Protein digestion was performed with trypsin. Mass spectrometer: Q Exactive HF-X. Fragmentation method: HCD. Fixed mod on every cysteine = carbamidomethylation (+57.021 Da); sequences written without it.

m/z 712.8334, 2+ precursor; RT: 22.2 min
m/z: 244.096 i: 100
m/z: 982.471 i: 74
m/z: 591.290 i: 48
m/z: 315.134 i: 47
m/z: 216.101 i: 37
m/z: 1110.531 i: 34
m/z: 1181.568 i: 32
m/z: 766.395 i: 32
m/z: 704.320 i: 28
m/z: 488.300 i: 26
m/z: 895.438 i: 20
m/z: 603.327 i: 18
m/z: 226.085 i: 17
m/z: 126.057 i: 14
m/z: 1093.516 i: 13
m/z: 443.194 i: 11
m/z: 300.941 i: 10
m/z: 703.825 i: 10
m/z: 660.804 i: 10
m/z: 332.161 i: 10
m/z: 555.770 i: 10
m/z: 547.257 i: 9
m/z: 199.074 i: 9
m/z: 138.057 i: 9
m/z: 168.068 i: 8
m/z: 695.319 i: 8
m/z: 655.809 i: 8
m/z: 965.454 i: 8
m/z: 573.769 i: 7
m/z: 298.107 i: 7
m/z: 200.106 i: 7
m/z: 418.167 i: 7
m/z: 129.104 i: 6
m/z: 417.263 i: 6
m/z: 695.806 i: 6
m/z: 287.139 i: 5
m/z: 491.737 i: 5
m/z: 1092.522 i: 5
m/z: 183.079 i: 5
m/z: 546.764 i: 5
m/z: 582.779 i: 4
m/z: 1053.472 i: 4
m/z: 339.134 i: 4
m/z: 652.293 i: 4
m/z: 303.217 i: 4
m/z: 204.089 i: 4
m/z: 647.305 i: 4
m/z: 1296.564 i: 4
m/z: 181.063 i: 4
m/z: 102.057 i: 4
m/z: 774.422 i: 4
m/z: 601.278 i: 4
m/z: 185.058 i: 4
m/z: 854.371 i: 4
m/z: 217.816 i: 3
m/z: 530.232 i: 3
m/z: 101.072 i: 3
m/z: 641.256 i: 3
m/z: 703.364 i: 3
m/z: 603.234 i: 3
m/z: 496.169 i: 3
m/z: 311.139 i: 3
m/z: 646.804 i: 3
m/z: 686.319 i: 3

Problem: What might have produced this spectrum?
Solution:
1. NEAQSEYDANRK | 99%

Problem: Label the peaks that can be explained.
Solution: y2 (303.217) | y3 (417.263) | y4 (488.300) | y5 (603.327) | y6 (766.395) | y7 (895.438) | y8 (982.471) | y8(2+) (491.737) | y9 (1110.531) | y9(2+) (555.770) | y10 (1181.568) | y10(2+) (591.290) | y11(2+) (655.809) | b2 (244.096) | b3 (315.134) | b4 (443.194) | b5 (530.232) | y1-H2O (129.104) | y9-H2O (1092.522) | y9-H2O(2+) (546.764) | y9-NH3(2+) (547.257) | y10-NH3(2+) (582.779) | y11-H2O(2+) (646.804) | b2-H2O (226.085) | b3-NH3 (298.107) | b6-H2O (641.256) | a2 (216.101) | a3 (287.139) | precursor-H2O(2+) (703.825) | precursor-NH3(2+) (704.320) | internal-AQ (200.106) | imm Q (101.072) | imm E (102.057) | y11-H2O(2+) isotope (647.305)

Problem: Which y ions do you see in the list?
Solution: y2, y3, y4, y5, y6, y7, y8, y9, y10 and y11.

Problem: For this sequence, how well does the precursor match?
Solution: Theoretical m/z = 712.8237, thus error = +13.7 ppm.

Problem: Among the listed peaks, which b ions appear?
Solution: b2, b3, b4 and b5.